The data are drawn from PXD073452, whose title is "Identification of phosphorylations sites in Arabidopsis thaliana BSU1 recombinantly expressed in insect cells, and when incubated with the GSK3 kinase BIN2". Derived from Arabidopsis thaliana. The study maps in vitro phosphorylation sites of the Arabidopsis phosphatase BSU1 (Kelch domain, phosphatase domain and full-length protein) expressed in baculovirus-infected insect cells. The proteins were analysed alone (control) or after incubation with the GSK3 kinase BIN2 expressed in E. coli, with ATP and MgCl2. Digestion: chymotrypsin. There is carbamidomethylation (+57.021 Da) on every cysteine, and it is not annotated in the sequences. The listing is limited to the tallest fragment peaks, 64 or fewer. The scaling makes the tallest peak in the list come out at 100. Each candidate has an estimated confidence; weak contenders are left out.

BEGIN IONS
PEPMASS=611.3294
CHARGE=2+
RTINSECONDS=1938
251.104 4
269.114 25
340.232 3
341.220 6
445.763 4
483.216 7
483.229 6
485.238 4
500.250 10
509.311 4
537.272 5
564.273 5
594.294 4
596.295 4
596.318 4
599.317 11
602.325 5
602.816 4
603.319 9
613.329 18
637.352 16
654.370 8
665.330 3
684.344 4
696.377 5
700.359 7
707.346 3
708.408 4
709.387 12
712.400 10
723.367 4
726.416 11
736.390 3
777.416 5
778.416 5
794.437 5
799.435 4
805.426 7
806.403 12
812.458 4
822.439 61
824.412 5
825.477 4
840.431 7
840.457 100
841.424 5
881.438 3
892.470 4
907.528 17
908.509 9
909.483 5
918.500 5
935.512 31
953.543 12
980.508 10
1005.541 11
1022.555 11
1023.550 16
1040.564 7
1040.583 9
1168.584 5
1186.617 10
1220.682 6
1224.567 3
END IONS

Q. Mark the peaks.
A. 269.114 (y2) | 881.438 (y8) | 980.508 (y9) | 341.220 (b3) | 726.416 (b7) | 840.457 (b8) | 953.543 (b9) | 1040.564 (b10) | 251.104 (y2-H2O) | 509.311 (b5-NH3) | 708.408 (b7-H2O) | 709.387 (b7-NH3) | 822.439 (b8-H2O) | 1022.555 (b10-H2O) | 1023.550 (b10-NH3) | 812.458 (a8) | 602.325 (precursor-H2O++) | 602.816 (precursor-NH3++)

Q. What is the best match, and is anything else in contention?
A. QLVKGEANISY
Confidence in the match: secure, 99%

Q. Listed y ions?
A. y2, y8 and y9.

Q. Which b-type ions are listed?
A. b3, b7, b8, b9 and b10.

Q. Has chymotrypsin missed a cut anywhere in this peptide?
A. The missed-cleavage count is 1, with no cut after L2.

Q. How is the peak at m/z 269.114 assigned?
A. The ion y2 accounts for m/z 269.114: the last 2 residues (SY), charge 1+.